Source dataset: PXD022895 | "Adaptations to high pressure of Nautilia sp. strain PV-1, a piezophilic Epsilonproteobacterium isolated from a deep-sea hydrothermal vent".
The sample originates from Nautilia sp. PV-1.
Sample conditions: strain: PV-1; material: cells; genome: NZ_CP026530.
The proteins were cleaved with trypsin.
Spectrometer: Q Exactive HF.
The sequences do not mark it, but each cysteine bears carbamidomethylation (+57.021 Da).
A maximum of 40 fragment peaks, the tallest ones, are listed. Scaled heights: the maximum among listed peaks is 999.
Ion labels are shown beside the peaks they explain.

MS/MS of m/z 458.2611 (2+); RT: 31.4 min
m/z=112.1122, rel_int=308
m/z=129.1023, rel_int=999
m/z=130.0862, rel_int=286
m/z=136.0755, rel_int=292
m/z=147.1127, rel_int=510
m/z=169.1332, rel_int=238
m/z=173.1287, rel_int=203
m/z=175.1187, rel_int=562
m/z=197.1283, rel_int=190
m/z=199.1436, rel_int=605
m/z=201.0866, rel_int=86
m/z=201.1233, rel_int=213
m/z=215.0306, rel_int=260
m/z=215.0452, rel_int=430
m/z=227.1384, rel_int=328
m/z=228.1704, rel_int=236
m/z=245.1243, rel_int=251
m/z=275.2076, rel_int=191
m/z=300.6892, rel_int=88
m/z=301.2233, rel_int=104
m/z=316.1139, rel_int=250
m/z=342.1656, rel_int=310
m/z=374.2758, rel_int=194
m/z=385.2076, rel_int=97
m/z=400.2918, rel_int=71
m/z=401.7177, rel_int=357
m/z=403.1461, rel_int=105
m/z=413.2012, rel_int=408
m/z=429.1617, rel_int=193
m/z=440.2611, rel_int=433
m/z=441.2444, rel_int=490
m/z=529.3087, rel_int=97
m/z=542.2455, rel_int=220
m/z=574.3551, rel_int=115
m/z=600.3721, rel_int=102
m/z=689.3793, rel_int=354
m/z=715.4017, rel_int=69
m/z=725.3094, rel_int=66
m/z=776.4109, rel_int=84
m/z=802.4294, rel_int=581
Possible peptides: not identified